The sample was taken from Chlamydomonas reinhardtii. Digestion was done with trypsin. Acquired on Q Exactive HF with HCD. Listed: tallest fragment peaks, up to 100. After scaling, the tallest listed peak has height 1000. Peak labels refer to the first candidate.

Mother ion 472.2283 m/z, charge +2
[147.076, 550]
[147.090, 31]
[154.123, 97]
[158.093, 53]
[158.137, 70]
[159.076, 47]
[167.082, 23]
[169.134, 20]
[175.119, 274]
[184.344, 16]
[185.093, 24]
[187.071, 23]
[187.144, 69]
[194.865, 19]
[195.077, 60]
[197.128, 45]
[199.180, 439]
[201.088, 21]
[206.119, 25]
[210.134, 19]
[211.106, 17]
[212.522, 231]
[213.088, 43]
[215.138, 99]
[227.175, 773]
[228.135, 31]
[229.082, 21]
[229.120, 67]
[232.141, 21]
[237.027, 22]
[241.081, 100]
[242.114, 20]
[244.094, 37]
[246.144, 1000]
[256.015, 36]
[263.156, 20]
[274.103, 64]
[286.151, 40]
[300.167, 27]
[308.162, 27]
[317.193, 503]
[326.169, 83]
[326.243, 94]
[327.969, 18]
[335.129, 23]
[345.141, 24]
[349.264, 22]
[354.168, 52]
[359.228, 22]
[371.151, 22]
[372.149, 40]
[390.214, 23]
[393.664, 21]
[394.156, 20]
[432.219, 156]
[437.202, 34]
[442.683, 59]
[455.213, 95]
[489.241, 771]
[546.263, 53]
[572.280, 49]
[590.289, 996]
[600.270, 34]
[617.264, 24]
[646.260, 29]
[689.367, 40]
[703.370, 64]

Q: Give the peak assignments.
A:
* 175.119 = y1
* 317.193 = y3
* 432.219 = y4
* 489.241 = y5
* 590.289 = y6
* 703.370 = y7
* 241.081 = b2
* 354.168 = b3
* 455.213 = b4
* 158.093 = y1-17
* 300.167 = y3-17
* 572.280 = y6-18
* 437.202 = b4-18
* 213.088 = a2
* 326.169 = a3
* 159.076 = TG internal
* 187.071 = DA internal
* 187.144 = IT-28 internal
* 197.128 = IT-18 internal
* 215.138 = IT internal
* 244.094 = GDA internal
* 274.103 = TGD internal
* 345.141 = TGDA internal

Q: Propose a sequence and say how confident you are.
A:
1) (pyro)-QEITGDAAR (prob. 0.99)

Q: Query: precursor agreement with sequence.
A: Error +1.5 ppm vs. calculated m/z 472.2276.